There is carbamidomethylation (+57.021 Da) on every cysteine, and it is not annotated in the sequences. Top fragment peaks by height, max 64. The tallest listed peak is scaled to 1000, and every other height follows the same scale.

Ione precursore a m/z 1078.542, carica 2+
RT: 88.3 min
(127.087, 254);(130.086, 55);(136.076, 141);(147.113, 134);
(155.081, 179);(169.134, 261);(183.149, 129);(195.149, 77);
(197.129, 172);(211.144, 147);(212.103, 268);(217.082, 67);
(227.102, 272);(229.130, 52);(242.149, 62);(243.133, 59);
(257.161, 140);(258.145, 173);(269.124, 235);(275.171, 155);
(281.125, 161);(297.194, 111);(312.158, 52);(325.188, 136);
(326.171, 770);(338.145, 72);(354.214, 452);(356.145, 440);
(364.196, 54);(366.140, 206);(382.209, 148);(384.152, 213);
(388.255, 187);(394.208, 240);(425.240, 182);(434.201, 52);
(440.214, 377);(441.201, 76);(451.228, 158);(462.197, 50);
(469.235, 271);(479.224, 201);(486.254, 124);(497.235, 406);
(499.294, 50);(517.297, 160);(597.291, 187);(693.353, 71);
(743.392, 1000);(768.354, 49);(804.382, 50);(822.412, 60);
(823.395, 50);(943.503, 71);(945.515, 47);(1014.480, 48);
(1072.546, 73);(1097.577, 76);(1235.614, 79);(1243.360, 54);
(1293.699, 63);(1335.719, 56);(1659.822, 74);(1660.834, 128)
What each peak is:
ion	m/z
y_1	147.113
y_2	275.171
y_3	388.255
y_4	517.297
y_6	743.392
y_8	943.503
y_9	1072.546
y_10	1235.614
b_2	155.081
b_3	212.103
b_4	269.124
b_5	382.209
b_6	497.235
b_8	693.353
y_1-NH3	130.086
y_2-H2O	257.161
y_2-NH3	258.145
b_5-H2O	364.196
b_6-H2O	479.224
b_9-H2O	804.382
a_2	127.087
a_5	354.214
internal PV-CO	169.134
internal LP-CO	183.149
internal PV	197.129
internal LP	211.144
internal ES	217.082
internal PE	227.102
internal LQ	242.149
internal EL	243.133
internal DPV	312.158
internal PGGL	325.188
internal LDP	326.171
internal PEE	356.145
internal LDPV	425.240
internal PGGLD	440.214
internal PEELQ	597.291
Y immonium	136.076
Peptide: GPGGLDPVEVYESLPEELQK - confident
Modified residues: none; Backbone bonds with an ion: 14 of 19; From protein: Hsp90 co-chaperone Cdc37 (CDC37, Q16543); Protein's organism: Homo sapiens; Neutral mass: 2155.069 Da

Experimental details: Taxon: Homo sapiens. Recorded for this sample: material: primary macrophages; treatment: influenza A virus infection (H3N2 Udorn); time: 6 h; extract: phosphopeptide enrichment (iron affinity); method: Q Exactive positive DDA top10 HCD, 110 min gradient. Fragment ions were generated by HCD.